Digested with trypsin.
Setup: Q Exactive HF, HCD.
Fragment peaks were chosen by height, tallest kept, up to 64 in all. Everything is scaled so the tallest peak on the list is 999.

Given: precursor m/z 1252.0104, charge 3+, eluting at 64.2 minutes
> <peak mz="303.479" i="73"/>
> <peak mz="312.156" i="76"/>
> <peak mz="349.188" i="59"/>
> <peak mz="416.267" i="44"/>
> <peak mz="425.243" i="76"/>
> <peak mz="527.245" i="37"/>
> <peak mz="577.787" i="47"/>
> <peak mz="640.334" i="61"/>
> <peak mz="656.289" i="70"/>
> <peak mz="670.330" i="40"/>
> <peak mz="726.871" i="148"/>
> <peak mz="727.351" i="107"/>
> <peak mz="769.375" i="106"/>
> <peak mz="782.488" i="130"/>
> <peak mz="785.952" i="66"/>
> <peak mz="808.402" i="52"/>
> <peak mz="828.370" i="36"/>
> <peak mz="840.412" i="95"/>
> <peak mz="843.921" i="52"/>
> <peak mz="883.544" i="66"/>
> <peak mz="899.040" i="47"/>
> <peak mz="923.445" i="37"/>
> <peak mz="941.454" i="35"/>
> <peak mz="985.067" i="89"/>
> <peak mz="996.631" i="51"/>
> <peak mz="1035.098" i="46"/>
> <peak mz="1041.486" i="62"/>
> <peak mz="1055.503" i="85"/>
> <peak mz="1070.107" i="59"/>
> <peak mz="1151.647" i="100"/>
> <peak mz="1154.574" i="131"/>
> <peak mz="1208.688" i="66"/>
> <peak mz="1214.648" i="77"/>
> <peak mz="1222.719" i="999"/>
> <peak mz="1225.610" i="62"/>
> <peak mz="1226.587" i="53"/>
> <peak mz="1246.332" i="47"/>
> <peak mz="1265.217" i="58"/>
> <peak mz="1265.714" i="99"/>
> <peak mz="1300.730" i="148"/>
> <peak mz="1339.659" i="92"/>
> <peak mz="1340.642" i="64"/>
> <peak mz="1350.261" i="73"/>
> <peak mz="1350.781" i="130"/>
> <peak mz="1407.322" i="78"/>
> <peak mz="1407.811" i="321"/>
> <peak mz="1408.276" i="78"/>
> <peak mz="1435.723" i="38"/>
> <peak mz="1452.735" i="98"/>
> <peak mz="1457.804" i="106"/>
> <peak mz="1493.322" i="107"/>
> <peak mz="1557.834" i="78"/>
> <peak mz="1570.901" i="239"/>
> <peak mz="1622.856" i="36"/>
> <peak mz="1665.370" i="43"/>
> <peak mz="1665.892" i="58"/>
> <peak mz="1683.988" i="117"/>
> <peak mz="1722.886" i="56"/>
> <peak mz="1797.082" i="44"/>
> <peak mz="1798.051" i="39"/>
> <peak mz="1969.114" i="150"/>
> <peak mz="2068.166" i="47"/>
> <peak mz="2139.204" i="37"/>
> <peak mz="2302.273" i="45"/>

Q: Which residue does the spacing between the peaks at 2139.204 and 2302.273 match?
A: A residue mass of 163.063, that of tyrosine (Y), matches the observed gap of 163.069.

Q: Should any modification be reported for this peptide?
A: No reportable modification.

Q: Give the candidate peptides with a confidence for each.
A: IPVDSQEATNVANIYAVGDIIYGKPELTPVAVLAGR
ID confidence: probable
Close rivals: PIVDSQEATNVANIYAVGDIIYGKPELTPVAVLAGR (outside chance)

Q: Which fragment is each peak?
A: PVD internal at 312.156, YGK internal at 349.188, y4 at 416.267, b4 at 425.243, PVDSQ internal at 527.245, b6 at 640.334, PVDSQE internal at 656.289, b7 at 769.375, y8 at 782.488, y15++ at 785.952, b8 at 840.412, y9 at 883.544, y17++ at 899.040, b9-H2O at 923.445, b9 at 941.454, y19++ at 985.067, y10 at 996.631, b10 at 1055.503, y21++ at 1070.107, y22++ at 1151.647, b11 at 1154.574, y12 at 1222.719, b12 at 1225.610, p-NH3+++ at 1246.332, y24++ at 1265.217, y24++ isotope at 1265.714, y25++ at 1300.730, b13 at 1339.659, y26++ at 1350.261, y14 at 1407.811, b14-NH3 at 1435.723, b14 at 1452.735, y28++ at 1457.804, y29++ at 1493.322, y30++ at 1557.834, y15 at 1570.901, y32++ at 1665.370, y16 at 1683.988, y33++ at 1722.886, y17 at 1797.082, y19 at 1969.114, y20 at 2068.166, y21 at 2139.204, y22 at 2302.273

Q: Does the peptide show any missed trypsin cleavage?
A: None were missed.

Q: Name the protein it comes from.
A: Thioredoxin reductase 1, mitochondrial (Trxr1, P91938), residues 413 to 448.

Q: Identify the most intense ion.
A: Peak m/z 1222.719 -> y12: the last 12 residues (PELTPVAVLAGR), charge 1+.